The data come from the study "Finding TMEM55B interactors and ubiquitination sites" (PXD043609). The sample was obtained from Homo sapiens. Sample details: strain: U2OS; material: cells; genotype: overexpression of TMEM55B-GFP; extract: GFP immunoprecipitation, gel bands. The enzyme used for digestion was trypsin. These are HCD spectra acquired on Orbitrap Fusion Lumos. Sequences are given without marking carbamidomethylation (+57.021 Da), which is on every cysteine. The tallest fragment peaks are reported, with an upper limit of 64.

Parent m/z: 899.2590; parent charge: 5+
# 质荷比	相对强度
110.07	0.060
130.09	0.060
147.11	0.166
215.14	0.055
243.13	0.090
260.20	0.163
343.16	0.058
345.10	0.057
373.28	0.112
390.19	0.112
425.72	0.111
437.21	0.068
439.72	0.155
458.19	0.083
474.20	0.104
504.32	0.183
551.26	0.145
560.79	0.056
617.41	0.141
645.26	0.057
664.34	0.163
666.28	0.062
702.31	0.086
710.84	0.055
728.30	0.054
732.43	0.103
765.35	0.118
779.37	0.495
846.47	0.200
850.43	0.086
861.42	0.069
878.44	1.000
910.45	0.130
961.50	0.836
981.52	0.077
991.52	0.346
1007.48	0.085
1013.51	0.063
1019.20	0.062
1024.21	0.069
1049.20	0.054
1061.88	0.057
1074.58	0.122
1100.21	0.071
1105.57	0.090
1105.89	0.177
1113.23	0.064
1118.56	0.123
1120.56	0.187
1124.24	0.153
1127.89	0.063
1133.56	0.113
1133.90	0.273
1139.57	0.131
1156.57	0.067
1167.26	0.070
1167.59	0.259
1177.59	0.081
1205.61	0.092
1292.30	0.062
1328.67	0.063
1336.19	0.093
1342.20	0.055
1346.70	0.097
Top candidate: LGEHNIDVLEGNEQ(+0.98)FINAAKIITH(+15.99)PNFNGNTLDNDIMLIK
Match confidence: 0.85
Alternatives: LGEHNIDVLEGNEQ(+0.98)FINAAKIITHP(+15.99)NFNGNTLDNDIMLIK, probability 0.10
These differ only in where the modification sits.
Modifications: deamidation on Q14 and oxidation on H24
Formula: C197H311N53O65S
Calculated mass: 4491.2380 Da
Protein: Trypsin (P00761)
Organism: Sus scrofa
Residues whose order the peaks leave open: L1-H4, N12-E13, Q14-I16, N17-N28, G29-T31
Peak labels (best match): [(878.44, "b8"), (961.50, "y8"), (779.37, "b7"), (991.52, "b9"), (846.47, "y7"), (1120.56, "b10"), (504.32, "y4"), (1105.89, "y29+++"), (147.11, "y1"), (260.20, "y2"), (664.34, "b6"), (439.72, "b8++"), (551.26, "b5"), (617.41, "y5"), (1074.58, "y9"), (373.28, "y3"), (390.19, "b7++"), (474.20, "internal NDIM"), (732.43, "y6"), (1346.70, "y12"), (1205.61, "y32+++"), (243.13, "internal LE"), (458.19, "internal LDND"), (1177.59, "b11"), (437.21, "b4"), (110.07, "H immonium"), (130.09, "y1-NH3"), (343.16, "internal NID"), (345.10, "internal DND"), (560.79, "b10++"), (710.84, "b13++"), (1342.20, "y24++"), (215.14, "internal IT")]